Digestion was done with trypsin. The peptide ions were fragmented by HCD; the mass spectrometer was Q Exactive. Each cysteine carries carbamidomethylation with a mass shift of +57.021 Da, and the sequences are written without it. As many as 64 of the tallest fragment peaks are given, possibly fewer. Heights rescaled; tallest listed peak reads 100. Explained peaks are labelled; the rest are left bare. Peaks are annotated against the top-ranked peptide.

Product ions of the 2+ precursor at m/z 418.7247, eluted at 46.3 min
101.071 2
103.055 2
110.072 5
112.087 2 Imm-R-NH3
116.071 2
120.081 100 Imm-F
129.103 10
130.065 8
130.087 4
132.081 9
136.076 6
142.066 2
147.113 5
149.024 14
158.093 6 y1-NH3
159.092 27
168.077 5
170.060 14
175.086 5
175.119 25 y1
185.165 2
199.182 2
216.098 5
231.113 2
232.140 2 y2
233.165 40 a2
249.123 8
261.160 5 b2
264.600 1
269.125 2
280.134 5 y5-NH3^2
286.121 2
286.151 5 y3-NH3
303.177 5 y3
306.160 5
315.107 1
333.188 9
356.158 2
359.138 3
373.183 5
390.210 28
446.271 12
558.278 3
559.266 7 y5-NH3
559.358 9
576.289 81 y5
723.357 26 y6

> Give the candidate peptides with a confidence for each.
1. LFCLAGR [secure, 98%]

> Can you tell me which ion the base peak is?
m/z 120.081 represents Imm-F, namely the immonium ion of phenylalanine.

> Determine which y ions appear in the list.
y1, y2, y3, y5 and y6.